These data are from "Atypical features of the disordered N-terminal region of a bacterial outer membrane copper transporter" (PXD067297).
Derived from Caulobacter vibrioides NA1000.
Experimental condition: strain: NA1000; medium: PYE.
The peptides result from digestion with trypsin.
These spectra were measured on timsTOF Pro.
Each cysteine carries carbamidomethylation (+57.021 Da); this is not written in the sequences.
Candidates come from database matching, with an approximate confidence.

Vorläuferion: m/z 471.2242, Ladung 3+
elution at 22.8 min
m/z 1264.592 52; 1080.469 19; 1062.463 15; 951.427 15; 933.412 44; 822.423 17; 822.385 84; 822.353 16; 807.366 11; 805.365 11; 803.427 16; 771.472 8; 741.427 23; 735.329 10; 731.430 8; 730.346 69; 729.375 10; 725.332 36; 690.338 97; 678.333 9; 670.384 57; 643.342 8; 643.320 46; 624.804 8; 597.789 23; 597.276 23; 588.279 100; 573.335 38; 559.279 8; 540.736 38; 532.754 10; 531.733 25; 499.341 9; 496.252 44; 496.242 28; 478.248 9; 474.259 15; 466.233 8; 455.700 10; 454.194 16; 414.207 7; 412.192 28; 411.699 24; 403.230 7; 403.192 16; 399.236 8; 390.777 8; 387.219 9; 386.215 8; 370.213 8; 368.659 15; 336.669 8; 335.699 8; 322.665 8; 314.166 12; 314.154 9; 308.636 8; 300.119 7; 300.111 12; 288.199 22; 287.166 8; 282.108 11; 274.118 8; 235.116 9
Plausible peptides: {"FAIEEPHSDNPR": "99%"}
PTMs: none; Formula: C61H90N18O21; Calculated monoisotopic mass: 1410.6528 Da; Precursor error: -1.4 ppm; Matched intensity: 36%; Precursor neutral mass: 1410.651 Da; Order not shown by the fragments: S8-D9, N10-R12
Assignments: 386.215 = y3 | 411.699 = y7²⁺ | 531.733 = y9-H2O²⁺ | 540.736 = y9²⁺ | 588.279 = y5 | 597.276 = y10²⁺ | 725.332 = y6 | 805.365 = y7-NH3 | 822.385 = y7 | 933.412 = y8-H2O | 951.427 = y8 | 1062.463 = y9-H2O | 1080.469 = y9 | 1264.592 = y11